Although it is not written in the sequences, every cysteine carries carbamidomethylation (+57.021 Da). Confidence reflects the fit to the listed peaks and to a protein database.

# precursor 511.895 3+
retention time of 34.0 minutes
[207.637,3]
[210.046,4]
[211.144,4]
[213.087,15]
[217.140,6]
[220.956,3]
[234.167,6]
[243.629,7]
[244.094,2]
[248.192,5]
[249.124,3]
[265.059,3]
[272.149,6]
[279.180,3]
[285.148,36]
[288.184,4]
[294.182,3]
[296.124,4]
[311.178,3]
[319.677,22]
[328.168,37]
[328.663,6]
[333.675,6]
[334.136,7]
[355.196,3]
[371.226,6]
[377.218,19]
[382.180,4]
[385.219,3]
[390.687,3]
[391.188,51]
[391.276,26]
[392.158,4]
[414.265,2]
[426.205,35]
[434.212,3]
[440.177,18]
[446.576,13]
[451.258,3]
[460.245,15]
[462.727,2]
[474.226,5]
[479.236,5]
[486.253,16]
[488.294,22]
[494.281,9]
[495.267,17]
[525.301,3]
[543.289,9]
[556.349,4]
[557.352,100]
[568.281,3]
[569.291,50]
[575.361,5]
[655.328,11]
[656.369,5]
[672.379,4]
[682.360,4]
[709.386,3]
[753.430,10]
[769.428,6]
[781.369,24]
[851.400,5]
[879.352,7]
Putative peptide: AR[Label:13C(6)]HDT[Phospho]PDPS[Phospho]PLR[Label:13C(6)]
Certainty: 99%
Monoisotopic mass: 1532.6577 Da
Matched intensity: 63%
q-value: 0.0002
Organism: Homo sapiens
Ions assigned: 211.144 internal PL | 213.087 internal PD | 217.140 b2-NH3 | 234.167 b2 | 243.629 b4++ | 265.059 internal PS[Phospho] | 279.180 y5-H3PO4++ | 285.148 b5-H3PO4++ | 328.168 y5++ | 333.675 b6-H3PO4++ | 334.136 b5++ | 371.226 b3 | 385.219 y7-H3PO4++ | 391.188 b7-H3PO4++ | 391.276 y3 | 434.212 y7++ | 440.177 b7++ | 479.236 precursor-H3PO4+++ | 486.253 b4 | 557.352 y5-H3PO4 | 569.291 b5-H3PO4 | 655.328 y5 | 672.379 y6-H3PO4 | 769.428 y7-H3PO4 | 781.369 b7-H3PO4 | 879.352 b7

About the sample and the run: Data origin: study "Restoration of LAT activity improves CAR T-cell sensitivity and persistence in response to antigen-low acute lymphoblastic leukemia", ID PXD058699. Biological source: Homo sapiens. Sample details: strain: Jurkat (CD22BBz CAR clone) co-incubated with NALM6; material: cells; time: 15 min co-incubation; extract: phosphopeptides (TiO2 and Fe-NTA enrichment); fraction: high pH fraction 11. Proteins were cut into peptides with trypsin. Precursors were fragmented using HCD; instrument: Q Exactive HF-X.